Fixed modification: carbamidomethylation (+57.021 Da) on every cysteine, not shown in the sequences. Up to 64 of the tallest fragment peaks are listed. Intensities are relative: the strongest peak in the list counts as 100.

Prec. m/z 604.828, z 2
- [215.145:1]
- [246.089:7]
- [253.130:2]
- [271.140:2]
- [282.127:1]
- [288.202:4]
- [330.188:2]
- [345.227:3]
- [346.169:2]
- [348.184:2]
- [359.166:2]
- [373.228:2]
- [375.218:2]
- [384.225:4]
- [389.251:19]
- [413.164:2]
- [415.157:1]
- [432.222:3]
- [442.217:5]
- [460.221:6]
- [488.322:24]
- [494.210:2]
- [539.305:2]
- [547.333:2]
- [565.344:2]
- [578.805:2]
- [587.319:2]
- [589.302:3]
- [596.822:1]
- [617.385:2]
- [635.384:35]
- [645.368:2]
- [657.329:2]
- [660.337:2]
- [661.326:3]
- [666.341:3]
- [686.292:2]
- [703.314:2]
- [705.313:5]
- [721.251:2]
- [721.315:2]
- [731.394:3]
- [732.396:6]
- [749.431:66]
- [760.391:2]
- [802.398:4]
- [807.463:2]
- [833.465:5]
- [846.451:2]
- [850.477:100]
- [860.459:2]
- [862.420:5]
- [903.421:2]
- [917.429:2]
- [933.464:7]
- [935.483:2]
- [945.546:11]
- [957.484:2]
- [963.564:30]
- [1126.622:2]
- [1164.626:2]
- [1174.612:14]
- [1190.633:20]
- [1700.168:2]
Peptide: GGMLTNFVTIR [0.99]
Modifications: none; Molecular formula: C53H89N15O15S; Calculated mass: 1207.6383 Da; Matched intensity: 69%; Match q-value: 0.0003; Peptide ends: one end was not made by the enzyme; Residues the ladder does not order: G1-M3, I10-R11
Explained peaks: y7 (850.477); y6 (749.431); y5 (635.384); y8 (963.564); y4 (488.322); y3 (389.251); y8-H2O (945.546); b3 (246.089); y6-NH3 (732.396); b5 (460.221); b5-H2O (442.217); y2 (288.202); b8-H2O (802.398); b7-H2O (703.314); y5-H2O (617.385); y6 2+ (375.218)

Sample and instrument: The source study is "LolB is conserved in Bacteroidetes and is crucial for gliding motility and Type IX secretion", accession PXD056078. Biological source: Flavobacterium johnsoniae. Protein cleavage by trypsin. What were the spectra measured on? timsTOF Pro.